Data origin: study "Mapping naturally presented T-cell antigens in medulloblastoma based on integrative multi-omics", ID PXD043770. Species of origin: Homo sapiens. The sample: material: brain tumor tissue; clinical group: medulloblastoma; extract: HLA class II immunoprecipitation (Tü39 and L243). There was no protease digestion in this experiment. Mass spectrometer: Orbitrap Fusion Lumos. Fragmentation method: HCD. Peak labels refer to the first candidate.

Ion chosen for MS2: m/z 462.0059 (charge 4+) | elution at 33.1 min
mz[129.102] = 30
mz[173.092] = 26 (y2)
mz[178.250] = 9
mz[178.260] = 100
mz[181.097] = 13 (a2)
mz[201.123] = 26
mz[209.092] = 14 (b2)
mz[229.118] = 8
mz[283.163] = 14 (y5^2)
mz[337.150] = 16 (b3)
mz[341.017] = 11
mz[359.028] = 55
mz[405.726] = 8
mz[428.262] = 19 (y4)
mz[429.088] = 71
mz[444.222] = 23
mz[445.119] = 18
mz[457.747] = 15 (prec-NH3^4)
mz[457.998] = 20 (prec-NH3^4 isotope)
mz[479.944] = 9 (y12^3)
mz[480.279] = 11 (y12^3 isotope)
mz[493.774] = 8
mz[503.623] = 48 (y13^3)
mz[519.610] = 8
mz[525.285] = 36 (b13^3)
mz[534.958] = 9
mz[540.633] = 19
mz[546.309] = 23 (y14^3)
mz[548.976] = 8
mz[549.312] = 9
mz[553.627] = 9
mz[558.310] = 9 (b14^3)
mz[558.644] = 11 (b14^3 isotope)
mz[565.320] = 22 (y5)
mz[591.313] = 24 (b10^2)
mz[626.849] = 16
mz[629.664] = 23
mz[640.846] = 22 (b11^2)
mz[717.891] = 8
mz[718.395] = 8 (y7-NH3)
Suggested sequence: (pyro)-QPQARYQRVAVHRVPG, very high
Molecular formula: C81H129N29O21
Cleavages seen: 8 of 15
Protein match: Semaphorin-4B (SEMA4B, Q9NPR2)
Residues: 441-456
Precursor neutral mass: 1843.994 Da
Order not shown by the fragments: Q1-P2, R5-A10, P15-G16